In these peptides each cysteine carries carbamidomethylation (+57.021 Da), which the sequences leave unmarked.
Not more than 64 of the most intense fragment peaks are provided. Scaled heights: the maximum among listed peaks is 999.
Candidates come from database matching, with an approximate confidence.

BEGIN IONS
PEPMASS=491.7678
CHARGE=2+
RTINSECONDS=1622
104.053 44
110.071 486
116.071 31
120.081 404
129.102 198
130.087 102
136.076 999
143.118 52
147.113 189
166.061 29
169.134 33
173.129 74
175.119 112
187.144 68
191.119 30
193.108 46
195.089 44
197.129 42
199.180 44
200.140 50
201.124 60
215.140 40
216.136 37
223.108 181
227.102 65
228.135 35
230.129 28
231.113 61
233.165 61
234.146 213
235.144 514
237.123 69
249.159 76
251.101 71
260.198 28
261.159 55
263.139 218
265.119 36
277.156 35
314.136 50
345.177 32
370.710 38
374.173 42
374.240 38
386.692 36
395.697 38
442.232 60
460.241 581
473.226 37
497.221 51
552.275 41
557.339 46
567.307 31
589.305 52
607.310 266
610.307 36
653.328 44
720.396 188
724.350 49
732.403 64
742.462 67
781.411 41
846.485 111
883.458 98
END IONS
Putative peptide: VYIFPESK
Confidence: very high, 99%
Could also be: none
Modifications: none
Molecular formula: C48H71N9O13
Monoisotopic mass: 981.5171 Da
Precursor mass error: +4.0 ppm
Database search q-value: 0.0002
Precursor neutral mass: 981.521 Da
Peak labels: 120.081 is immonium F, 129.102 is y1-18, 130.087 is y1-17, 136.076 is immonium Y, 147.113 is y1, 216.136 is y2-18, 227.102 is PE internal, 233.165 is IF-28 internal, 234.146 is y2, 235.144 is a2, 249.159 is YI-28 internal, 261.159 is IF internal, 263.139 is b2, 277.156 is YI internal, 314.136 is PES internal, 345.177 is y3-18, 374.173 is FPE internal, 442.232 is y7^2, 460.241 is y4, 589.305 is y5-18, 607.310 is y5, 720.396 is y6, 883.458 is y7

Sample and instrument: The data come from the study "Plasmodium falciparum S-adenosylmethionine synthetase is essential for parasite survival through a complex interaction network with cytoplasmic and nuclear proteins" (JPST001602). Recorded for this sample: organism: Plasmodium falciparum; strain: NF54; extract: streptavidin pull-down of biotinylated proteins; method: nanoLC-MS/MS Orbitrap Exploris 480 DDA positive mode. Peptides were generated by digestion with trypsin. Ion dissociation was performed by HCD.